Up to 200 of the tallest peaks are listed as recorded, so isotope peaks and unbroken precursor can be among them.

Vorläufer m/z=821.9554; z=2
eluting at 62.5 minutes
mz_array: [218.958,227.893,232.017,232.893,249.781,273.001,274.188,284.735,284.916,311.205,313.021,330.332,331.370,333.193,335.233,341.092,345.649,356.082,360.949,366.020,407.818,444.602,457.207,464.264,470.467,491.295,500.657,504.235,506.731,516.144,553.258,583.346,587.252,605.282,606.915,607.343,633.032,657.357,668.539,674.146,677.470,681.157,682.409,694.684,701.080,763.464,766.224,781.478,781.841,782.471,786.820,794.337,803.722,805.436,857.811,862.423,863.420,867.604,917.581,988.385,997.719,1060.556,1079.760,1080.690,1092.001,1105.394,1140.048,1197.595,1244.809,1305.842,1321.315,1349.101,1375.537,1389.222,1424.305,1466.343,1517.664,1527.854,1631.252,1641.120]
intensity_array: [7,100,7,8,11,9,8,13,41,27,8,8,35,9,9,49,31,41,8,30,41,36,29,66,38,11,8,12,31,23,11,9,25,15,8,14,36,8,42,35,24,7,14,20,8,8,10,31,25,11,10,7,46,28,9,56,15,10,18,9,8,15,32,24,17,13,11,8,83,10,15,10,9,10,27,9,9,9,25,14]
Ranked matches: {"EGLIAVVVGTVTN[Deamidated]DVR": 0.30}
Annotation: {"274.188": "y2", "504.235": "y4", "583.346": "b6", "605.282": "y5", "682.409": "b7", "763.464": "b8-H2O", "781.478": "b8", "862.423": "y8", "863.420": "y8 M+1", "1060.556": "y10"}

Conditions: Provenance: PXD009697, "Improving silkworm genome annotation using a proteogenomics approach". This one is from Bombyx mori. The proteins were cleaved with trypsin. Recorded on LTQ Orbitrap.